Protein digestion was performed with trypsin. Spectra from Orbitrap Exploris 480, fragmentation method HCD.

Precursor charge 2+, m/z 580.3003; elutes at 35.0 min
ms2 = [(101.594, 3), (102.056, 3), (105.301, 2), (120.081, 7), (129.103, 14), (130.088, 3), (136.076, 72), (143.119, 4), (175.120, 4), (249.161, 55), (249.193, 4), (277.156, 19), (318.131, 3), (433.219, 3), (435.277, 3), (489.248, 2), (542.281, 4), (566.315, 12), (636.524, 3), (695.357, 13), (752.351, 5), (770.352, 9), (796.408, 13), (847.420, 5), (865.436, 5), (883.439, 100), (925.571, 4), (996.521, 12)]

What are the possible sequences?
YLSTEMFRL
Confidence: 0.99
Other possibilities: none found

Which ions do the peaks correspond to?
immonium E (102.06), immonium F (120.08), immonium Y (136.08), a2 (249.16), b2 (277.16), internal STE (318.13), y7-H2O^2+ (433.22), y3 (435.28), y4 (566.32), y5 (695.36), y6 (796.41), y7-H2O (865.44), y7 (883.44), y8 (996.52)

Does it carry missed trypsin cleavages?
1 altogether: after R8.

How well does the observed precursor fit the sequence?
Expected m/z 580.2944; deviation +10.1 ppm.

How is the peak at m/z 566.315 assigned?
m/z 566.315 is assigned as y4, that is, the last 4 residues (MFRL), charge 1+.